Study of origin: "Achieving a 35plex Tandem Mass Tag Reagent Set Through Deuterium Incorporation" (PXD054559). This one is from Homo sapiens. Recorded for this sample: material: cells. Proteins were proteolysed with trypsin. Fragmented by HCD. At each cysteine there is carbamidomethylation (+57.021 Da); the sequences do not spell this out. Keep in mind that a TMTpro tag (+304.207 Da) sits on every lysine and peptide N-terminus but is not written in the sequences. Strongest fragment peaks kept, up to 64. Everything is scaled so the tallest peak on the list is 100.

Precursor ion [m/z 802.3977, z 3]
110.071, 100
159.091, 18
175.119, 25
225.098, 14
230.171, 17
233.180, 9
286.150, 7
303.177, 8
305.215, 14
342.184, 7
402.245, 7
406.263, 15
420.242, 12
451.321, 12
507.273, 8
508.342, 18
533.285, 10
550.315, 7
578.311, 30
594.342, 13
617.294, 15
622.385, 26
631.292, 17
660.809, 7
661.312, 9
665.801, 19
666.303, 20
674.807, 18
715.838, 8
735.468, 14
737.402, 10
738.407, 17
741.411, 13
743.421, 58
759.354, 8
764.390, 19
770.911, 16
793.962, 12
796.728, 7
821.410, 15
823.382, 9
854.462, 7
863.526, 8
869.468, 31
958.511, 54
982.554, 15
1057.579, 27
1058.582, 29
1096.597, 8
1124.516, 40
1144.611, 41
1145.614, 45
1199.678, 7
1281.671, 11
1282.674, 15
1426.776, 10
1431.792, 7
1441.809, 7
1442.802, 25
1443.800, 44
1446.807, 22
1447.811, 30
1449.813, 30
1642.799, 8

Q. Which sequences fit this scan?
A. DSAWGTSDHSVSQPIMVQR 0.99

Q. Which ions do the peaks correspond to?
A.
H immonium	110.071
W immonium	159.091
y1	175.119
internal-HS	225.098
y2-NH3	286.150
y2	303.177
tag ion	305.215
internal-PIM	342.184
y3	402.245
b1	420.242
b2	507.273
y4	533.285
a3	550.315
b3	578.311
b9^2	631.292
b10-H2O^2	665.801
b10-H2O^2 M+1	666.303
b10^2	674.807
y6	743.421
b4	764.390
precursor-NH3^3	796.728
b5	821.410
y8	958.511
y9	1057.579
y9 M+1	1058.582
b8	1124.516
y10	1144.611
y10 M+1	1145.614
y11	1281.671
y11 M+1	1282.674
Another precursor seems to contribute: TSTFQINGK, 2+, precursor 802.47. Ions: y1 451.321, y2 508.342, b3 594.342, y3 622.385, y4 735.468, b4 741.411, y5 863.526, b5 869.468, b6 982.554, b7 1096.597